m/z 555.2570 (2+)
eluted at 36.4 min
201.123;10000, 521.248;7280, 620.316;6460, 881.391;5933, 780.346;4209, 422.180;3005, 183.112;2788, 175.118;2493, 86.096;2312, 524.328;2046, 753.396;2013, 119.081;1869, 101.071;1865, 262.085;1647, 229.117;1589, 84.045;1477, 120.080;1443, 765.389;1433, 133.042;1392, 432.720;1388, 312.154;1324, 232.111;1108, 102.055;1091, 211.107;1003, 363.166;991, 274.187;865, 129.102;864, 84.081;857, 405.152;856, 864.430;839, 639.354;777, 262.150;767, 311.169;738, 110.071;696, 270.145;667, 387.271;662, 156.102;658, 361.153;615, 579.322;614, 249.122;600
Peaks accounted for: {"y1 +R": 175.118, "y2 +S": 262.150, "y3 +C[+57.0215]": 422.180, "y4 +V": 521.248, "y5 +V": 620.316, "y6 +C[+57.0215]": 780.346, "y7 +T": 881.391, "b2 +EV": 229.117, "y3-NH3": 405.152, "b2-H2O": 211.107, "b3-H2O": 312.154, "a1": 102.055, "a2": 201.123, "internal-TC[+57.0215]": 262.085, "internal-VTC[+57.0215]": 361.153, "immonium E-H2O": 84.045, "immonium C(cam)": 133.042}
Match: EVTC[+57.0215]VVC[+57.0215]SR, 99%
Mods: carbamidomethylation on C4 and carbamidomethylation on C7
Calculated monoisotopic mass: 1108.5005 Da
Error: -1.0 ppm
Share of listed intensity explained: 65%
Bond coverage: 7 of 8
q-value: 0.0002
Protein: Uncharacterized protein (MEDL_42091, A0A8S3TG42)
Organism: Mytilus edulis
Precursor neutral mass: 1108.499 Da

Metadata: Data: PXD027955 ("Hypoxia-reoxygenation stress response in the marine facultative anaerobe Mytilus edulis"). organism=Mytilus edulis. Cleavage enzyme: trypsin. Analysis was carried out on Q Exactive.